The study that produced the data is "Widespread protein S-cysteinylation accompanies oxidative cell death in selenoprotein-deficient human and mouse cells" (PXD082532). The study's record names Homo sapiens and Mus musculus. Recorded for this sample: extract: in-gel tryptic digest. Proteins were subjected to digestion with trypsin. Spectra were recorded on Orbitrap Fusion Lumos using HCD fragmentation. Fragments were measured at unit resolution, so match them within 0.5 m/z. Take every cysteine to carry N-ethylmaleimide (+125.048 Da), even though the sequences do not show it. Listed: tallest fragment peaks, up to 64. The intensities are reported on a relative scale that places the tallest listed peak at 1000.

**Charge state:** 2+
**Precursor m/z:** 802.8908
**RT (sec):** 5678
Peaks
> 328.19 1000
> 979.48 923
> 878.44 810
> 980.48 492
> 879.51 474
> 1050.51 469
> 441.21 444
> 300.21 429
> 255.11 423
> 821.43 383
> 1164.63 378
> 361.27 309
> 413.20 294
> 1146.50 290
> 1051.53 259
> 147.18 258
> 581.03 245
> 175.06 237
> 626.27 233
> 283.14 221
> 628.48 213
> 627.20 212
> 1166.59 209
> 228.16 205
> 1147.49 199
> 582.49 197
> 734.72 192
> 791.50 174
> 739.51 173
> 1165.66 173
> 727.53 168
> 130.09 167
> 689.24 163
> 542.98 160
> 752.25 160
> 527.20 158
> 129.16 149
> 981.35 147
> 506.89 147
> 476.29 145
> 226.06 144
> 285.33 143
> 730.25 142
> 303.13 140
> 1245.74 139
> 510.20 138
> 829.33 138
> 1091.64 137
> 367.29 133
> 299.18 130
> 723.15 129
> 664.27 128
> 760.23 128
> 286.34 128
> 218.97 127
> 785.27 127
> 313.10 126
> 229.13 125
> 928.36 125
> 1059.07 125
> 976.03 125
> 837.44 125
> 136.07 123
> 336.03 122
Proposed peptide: CVINATGPFTDSVR
Conf.: 99%
Modifications: only the fixed ones | Formula: C69H109N19O23S | Protein's organism: Homo sapiens | Observed mass: 1603.767 Da | Order not shown by the fragments: C1-V2, P8-T10, S12-V13
What each peak is:
328.19  b2
979.48  y9
878.44  y8
980.48  y9 M+1
879.51  y8 M+1
1050.51  y10
441.21  b3
300.21  a2
821.43  y7
1164.63  y11
361.27  y3
413.20  a3
1146.50  y11-H2O
1051.53  y10 M+1
175.06  y1
626.27  b5
1165.66  y11 M+1
527.20  a4
476.29  y4